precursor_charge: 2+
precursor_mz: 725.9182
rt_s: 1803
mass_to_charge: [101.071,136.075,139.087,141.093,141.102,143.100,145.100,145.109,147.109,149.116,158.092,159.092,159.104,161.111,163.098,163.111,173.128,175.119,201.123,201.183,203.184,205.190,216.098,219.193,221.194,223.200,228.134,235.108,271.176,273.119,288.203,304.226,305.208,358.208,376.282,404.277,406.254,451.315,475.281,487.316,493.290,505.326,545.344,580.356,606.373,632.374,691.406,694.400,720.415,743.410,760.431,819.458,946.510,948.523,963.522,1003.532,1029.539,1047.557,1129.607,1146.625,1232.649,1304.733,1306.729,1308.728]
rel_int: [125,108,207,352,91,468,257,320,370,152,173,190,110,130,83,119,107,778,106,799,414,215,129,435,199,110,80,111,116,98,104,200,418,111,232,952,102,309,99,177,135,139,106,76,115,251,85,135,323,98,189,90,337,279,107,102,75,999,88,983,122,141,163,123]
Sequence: (+304.21)-VTWQSGLSLR
Match confidence: high
Other contenders: nothing close
Modifications: an iTRAQ 8-plex tag on the N-terminus
Molecular formula: C58[13C]7H107N18[15N]O18
Precursor mass error: -1.9 ppm
Explained intensity: 46%
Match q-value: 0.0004
Protein match: SH3b domain-containing protein (MAE_20050, B0JXK0)
Order not shown by the fragments: L7-S8
Explained peaks: 1047.557 -> y9, 1146.625 -> b8-NH3, 404.277 -> b1, 175.119 -> y1, 946.510 -> y8, 632.374 -> y6, 376.282 -> a1, 159.092 -> immonium W, 760.431 -> y7, 487.316 -> b2-H2O, 158.092 -> y1-NH3, 505.326 -> b2, 216.098 -> internal-QS, 101.071 -> immonium Q, 271.176 -> y2-NH3, 358.208 -> y3-NH3, 963.522 -> b6, 173.128 -> internal-LS-CO, 545.344 -> y5, 201.123 -> internal-LS, 288.203 -> y2, 743.410 -> y7-NH3, 273.119 -> internal-QSG, 819.458 -> b4, 691.406 -> b3, 1029.539 -> y9-H2O

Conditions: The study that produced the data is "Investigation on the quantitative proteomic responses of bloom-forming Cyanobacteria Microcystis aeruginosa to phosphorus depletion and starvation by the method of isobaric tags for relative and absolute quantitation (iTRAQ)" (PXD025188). Derived from Microcystis aeruginosa. Digested with trypsin. Setup: Q Exactive HF, HCD.